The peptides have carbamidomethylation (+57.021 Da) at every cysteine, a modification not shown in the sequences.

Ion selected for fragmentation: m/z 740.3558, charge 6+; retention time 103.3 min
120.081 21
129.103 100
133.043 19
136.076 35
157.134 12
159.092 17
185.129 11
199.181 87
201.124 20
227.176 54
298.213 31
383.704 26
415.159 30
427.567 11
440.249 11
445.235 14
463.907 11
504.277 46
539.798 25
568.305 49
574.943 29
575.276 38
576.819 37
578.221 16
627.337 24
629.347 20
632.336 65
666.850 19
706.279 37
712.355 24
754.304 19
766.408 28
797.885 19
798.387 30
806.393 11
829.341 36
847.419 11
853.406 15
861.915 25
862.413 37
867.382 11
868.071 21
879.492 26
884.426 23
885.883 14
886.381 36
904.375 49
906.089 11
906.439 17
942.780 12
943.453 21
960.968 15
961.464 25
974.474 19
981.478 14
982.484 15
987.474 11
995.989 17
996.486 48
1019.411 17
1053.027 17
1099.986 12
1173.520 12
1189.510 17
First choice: MREIVHLQAGQCGNQIGAKFWEIISDEHGIDPTGAYHGDS (0.50) / MREIVHIQAGQCGNQIGAKFWEIISDEHGIDPTGAYHGDS (0.50)
Measured neutral mass: 4436.091 Da
Annotated peaks for the leading candidate: 120.081 is imm. F, 133.043 is imm. C(cam), 136.076 is imm. Y, 159.092 is imm. W, 199.181 is internal-II-CO, 201.124 is internal-IS, 227.176 is internal-II, 383.704 is b6²⁺, 415.159 is y4, 440.249 is b7²⁺, 504.277 is b8²⁺, 539.798 is b9²⁺, 568.305 is b10²⁺, 574.943 is b15³⁺, 575.276 is b15³⁺ iso1, 578.221 is y5, 629.347 is b5, 632.336 is b11²⁺, 706.279 is y7, 712.355 is b12²⁺, 766.408 is b6, 797.885 is b14²⁺, 798.387 is b14²⁺ iso1, 829.341 is y16²⁺, 853.406 is b15-NH3²⁺, 861.915 is b15²⁺, 862.413 is b15²⁺ iso1, 868.071 is y24³⁺, 879.492 is b7, 885.883 is y17²⁺, 886.381 is y9-H2O, 904.375 is y9, 982.484 is b18²⁺, 1019.411 is y10, 1099.986 is y20²⁺, 1173.520 is y21²⁺, 1189.510 is y12

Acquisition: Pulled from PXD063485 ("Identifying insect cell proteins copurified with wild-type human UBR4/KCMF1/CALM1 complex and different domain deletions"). The sample was obtained from Trichoplusia ni. Recorded for this sample: strain: High Five cells; material: purified recombinant human UBR4/KCMF1/CALM1 complex with copurified insect proteins; extract: HisTrap affinity and size-exclusion purification. The enzyme used for digestion was Asp-N. The mass spectrometer used was Orbitrap Exploris 480, with HCD as the fragmentation method.